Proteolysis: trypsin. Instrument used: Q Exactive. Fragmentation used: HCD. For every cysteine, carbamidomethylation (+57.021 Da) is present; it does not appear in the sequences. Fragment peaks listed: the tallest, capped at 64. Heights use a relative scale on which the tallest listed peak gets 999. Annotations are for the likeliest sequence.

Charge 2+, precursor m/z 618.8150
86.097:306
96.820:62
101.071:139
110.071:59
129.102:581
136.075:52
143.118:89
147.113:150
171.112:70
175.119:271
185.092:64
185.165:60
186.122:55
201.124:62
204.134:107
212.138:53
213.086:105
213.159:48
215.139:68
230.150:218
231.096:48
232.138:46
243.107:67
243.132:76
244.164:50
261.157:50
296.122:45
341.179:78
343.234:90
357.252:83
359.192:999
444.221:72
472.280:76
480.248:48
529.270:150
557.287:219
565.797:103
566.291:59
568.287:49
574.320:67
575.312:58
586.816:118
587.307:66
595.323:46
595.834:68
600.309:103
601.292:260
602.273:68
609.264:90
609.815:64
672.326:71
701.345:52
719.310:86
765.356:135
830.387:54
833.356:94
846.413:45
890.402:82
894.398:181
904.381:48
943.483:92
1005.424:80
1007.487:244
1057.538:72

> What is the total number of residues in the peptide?
11 residues.

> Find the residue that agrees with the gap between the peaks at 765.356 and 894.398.
The spacing of 129.042 matches glutamate (E), whose residue mass is 129.043.

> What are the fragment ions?
175.12 y1 +R
232.14 y2 +G
609.26 y5 +TM(ox)E
765.36 y7 +GV
894.40 y8 +E
1007.49 y9 +L
568.29 y10(2+) +K
230.15 b2 +TK
343.23 b3 +L
472.28 b4 +E
444.22 y4-64
943.48 y9-64
212.14 b2-18
586.82 p-64(2+)
609.82 p-18(2+)
86.10 Imm-L/I

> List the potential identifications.
TKLEGVTM(ox)EGR [0.99]